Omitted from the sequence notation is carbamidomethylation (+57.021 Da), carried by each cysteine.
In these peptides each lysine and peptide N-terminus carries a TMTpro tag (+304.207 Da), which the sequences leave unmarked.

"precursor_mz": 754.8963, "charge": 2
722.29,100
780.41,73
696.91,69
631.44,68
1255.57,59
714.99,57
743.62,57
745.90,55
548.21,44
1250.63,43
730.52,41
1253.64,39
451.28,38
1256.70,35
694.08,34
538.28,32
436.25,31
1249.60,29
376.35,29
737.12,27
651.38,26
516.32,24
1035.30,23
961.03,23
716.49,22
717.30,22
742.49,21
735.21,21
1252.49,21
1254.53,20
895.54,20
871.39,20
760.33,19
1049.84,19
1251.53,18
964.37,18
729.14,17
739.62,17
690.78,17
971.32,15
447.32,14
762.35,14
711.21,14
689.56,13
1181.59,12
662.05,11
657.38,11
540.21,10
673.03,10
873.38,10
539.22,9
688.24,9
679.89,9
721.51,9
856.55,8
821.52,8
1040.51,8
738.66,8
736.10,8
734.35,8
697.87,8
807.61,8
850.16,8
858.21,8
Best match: AAS[Phospho]DELSK
Confidence in the match: high
Elemental formula: C49[13C]14H108N11[15N]4O24P | Calculated mass: 1507.7780 Da | Error: +0.0 ppm | Cleavages seen: 6 of 7 | Residues whose order the peaks leave open: A1-A2
Fragment annotation: 451.28 = y1; 538.28 = y2; 651.38 = y3; 780.41 = y4; 895.54 = y5; 447.32 = b2; 729.14 = b4; 858.21 = b5; 971.32 = b6; 516.32 = b3-H3PO4; 711.21 = b4-H2O; 760.33 = b5-H3PO4; 873.38 = b6-H3PO4; 1040.51 = b7-H2O; 745.90 = precursor-H2O^2; 539.22 = y2 M+1

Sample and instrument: The sample is from Mus musculus. Peptides were produced with trypsin as the protease. Acquired with CID fragmentation. Fragment tolerance: 0.5 m/z.